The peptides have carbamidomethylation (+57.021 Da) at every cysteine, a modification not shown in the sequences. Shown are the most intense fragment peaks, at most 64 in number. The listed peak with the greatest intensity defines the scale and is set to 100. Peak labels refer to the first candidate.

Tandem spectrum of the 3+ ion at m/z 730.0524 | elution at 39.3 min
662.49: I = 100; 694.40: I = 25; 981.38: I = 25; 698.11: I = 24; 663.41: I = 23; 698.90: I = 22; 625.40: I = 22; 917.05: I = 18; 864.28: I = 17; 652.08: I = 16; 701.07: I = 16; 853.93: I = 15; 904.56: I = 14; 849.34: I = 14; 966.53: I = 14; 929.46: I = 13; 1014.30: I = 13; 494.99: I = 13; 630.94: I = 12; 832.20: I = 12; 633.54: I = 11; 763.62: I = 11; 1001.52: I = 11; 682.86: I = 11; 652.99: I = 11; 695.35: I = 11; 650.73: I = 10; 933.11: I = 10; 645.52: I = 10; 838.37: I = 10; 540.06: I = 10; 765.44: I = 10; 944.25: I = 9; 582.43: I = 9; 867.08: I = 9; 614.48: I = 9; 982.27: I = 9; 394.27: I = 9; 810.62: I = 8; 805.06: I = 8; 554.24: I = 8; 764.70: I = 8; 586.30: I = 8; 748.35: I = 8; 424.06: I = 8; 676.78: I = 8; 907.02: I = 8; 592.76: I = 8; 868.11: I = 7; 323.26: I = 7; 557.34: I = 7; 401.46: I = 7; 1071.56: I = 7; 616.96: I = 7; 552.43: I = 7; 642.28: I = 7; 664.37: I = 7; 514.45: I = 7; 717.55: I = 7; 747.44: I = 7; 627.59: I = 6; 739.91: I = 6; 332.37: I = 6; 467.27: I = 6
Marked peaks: no assignments
Hits: no confident match

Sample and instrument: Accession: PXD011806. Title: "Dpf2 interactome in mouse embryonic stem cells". The sample comes from Mus musculus. Digestion enzyme: trypsin. Acquisition: CID on LTQ Orbitrap Velos. Fragment masses are of low resolution, good to about 0.5 m/z.